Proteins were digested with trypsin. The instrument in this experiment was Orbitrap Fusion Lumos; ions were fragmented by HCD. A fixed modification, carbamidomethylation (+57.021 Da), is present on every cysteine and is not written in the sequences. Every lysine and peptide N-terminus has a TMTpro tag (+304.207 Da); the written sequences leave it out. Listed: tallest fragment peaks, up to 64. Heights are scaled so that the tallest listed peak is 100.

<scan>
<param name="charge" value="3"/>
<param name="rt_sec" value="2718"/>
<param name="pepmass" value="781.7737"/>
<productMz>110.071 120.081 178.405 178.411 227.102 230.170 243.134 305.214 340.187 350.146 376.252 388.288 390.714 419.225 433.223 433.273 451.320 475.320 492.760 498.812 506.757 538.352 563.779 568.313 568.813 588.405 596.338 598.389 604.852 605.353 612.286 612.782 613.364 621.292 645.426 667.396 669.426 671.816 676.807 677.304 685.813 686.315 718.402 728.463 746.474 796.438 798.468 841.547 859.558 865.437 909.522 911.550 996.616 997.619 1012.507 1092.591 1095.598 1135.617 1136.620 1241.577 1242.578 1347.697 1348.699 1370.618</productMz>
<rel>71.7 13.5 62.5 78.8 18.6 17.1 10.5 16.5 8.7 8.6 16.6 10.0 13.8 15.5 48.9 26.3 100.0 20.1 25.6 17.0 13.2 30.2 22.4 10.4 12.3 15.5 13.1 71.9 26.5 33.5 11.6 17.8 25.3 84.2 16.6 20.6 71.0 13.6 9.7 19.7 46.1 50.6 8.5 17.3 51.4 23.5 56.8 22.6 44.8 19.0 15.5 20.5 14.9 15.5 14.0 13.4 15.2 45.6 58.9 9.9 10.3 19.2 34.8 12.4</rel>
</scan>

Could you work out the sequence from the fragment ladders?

In neutral form, the 3+ precursor at m/z 781.7737 has a mass of 2342.299 Da.

y ions read from the C-terminal end; the starting point is water plus a proton (19.018):
y1 451.320: +432.302 = K(+304.21)
y2 538.352: +87.032 = S
y3 667.396: +129.044 = E
y4 796.438: +129.042 = E
y5 909.522: +113.084 = L/I
y7 1135.617: +226.095 = a gap, perhaps E + P
y9 1347.697: +212.080 = a gap, perhaps D + P
Gap from the last y ion to MH+: 995.61 = residues left unassigned

b-ion ladder, read starting at the N-terminus, from a single proton (1.007):
b1 376.252: +375.245 = A with the terminal +304.21
b2 475.320: +99.068 = V
b3 588.405: +113.085 = L/I
b4 645.426: +57.021 = G
b5 746.474: +101.048 = T
b6 859.558: +113.084 = L/I
b7 996.616: +137.058 = H

Putting the steps together: AVLGTLH[212.080][226.095]LEESK. This is not a full sequence. L is written for L/I.

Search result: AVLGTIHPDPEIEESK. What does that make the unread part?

Gap 212.080 -> PD (212.080)
Gap 226.095 -> PE (226.095)
Total: 2342.298 Da calculated, 2342.299 Da from the precursor.

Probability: 0.99
Assignments: 110.07 -> immonium H; 305.21 -> intact tag; 340.19 -> int. PEI; 350.15 -> int. HPD; 376.25 -> b1; 451.32 -> y1; 475.32 -> b2; 498.81 -> b7++; 538.35 -> y2; 568.31 -> y7++; 568.81 -> y7++ isotope; 588.41 -> b3; 604.85 -> b9++; 605.35 -> b9++ isotope; 645.43 -> b4; 667.40 -> y3; 728.46 -> b5-H2O; 746.47 -> b5; 796.44 -> y4; 841.55 -> b6-H2O; 859.56 -> b6; 909.52 -> y5; 996.62 -> b7; 997.62 -> b7 isotope; 1135.62 -> y7; 1136.62 -> y7 isotope; 1347.70 -> y9